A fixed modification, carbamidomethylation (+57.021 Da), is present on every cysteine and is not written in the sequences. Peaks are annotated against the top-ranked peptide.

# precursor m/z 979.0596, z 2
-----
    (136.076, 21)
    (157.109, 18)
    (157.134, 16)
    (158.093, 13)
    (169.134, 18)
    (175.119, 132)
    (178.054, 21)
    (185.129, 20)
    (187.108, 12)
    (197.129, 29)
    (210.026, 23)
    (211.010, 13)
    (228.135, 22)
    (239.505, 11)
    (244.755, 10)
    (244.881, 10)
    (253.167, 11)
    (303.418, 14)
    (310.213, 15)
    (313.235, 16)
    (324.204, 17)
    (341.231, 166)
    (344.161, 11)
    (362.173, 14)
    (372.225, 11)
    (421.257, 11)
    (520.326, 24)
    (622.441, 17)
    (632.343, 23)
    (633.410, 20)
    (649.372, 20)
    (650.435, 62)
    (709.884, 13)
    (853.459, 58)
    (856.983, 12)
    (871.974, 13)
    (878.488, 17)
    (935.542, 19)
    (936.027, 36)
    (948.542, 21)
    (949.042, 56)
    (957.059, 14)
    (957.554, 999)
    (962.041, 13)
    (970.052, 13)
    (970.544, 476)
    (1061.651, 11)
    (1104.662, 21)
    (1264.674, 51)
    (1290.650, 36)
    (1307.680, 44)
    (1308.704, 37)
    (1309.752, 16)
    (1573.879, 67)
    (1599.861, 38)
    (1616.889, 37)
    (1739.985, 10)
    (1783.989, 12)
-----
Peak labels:
mz,ion
136.08,immonium Y
157.11,y1-H2O
157.13,a2
158.09,y1-NH3
169.13,PV-CO internal
175.12,y1
185.13,b2
197.13,PV internal
310.21,PVI internal
313.24,a3
324.20,b3-NH3
341.23,b3
344.16,PYT-H2O internal
362.17,PYT internal
372.23,y3-NH3
421.26,b4-NH3
520.33,b5-NH3
622.44,a6
632.34,y5-NH3
633.41,b6-NH3
649.37,y5
650.44,b6
853.46,y7
878.49,y15-NH3++
970.05,prec-H2O++
970.54,prec-NH3++
1104.66,b10
1290.65,y11-NH3
1307.68,y11
1599.86,y14-NH3
1616.89,y14
Proposed peptide: ALRPVIPGK[Carbamyl]EGFPYTLR
Confidence: low
Runners-up: nothing close

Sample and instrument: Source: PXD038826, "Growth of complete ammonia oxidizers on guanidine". Species: Candidatus Nitrospira inopinata. Cells lysed in urea/thiourea, reduced with DTT, alkylated with iodoacetamide, trypsin digested, desalted on C18 ZipTips; nanoLC-MS on Q Exactive HF, Orbitrap MS 350-1550 m/z at 120,000 resolution. Enzymatic digestion was performed using trypsin. For these measurements the instrument was Q Exactive HF and fragmentation was done by HCD.